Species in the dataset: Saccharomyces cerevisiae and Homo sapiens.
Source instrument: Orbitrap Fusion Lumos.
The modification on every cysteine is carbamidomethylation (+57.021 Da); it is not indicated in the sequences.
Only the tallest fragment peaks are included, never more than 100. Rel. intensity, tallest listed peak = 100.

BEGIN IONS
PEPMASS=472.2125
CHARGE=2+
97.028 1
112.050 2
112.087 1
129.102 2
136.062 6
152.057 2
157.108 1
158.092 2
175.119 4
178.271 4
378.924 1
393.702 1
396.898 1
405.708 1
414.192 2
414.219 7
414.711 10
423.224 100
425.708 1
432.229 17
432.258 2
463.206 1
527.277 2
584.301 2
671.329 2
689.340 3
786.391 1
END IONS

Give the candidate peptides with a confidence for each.
RGMS[Phospho]LGSR 99%

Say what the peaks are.
112.087,imm. R-NH3
157.108,y1-H2O
158.092,y1-NH3
175.119,y1
414.192,b4-H3PO4
423.224,p-H3PO4^2+
432.258,y4
463.206,p-H2O^2+
527.277,b5-H3PO4
584.301,b6-H3PO4
671.329,b7-H3PO4
689.340,y7-H3PO4

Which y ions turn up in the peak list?
y1 and y4.

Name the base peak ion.
The ion observed at m/z 423.224 is p-H3PO4^2+. It represents the whole peptide after loss of phosphoric acid.

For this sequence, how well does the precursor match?
A theoretical m/z of 472.2126 puts the error at -0.2 ppm.

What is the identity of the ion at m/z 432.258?
The m/z 432.258 peak is y4, meaning the last 4 residues (LGSR), charge 1+.